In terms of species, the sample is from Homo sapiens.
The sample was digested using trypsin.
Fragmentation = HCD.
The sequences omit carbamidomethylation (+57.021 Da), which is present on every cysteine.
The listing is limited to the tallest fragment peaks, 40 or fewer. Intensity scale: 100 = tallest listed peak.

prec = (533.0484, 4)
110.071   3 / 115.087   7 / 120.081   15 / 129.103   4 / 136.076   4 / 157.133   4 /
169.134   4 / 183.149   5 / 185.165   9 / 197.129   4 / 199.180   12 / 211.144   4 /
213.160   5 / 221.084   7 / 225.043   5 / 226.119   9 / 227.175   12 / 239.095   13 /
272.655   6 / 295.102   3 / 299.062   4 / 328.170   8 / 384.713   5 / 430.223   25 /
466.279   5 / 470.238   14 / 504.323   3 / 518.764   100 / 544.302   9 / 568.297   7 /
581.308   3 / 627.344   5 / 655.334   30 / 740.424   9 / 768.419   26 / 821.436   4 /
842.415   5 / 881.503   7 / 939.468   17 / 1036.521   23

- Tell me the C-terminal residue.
  R, arginine.

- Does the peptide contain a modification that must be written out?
  No, nothing to report.

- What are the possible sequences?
  RLCPQLIIVPPNFDKYR, 0.99

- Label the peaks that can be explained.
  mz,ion
518.764,y8^2
655.334,b5
768.419,b6
430.223,b3
1036.521,y8
939.468,y7
120.081,F immonium
470.238,y7^2
199.180,internal LI-28
227.175,internal LI
740.424,a6
185.165,internal IV-28
226.119,internal PQ
328.170,b5^2
568.297,y9^2
881.503,b7
384.713,b6^2
466.279,y3
627.344,a5
842.415,y6
213.160,internal IV
136.076,Y immonium
169.134,internal VP-28
197.129,internal VP
581.308,y4

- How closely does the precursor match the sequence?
  The theoretical m/z is 533.0477, which gives an error of +1.4 ppm.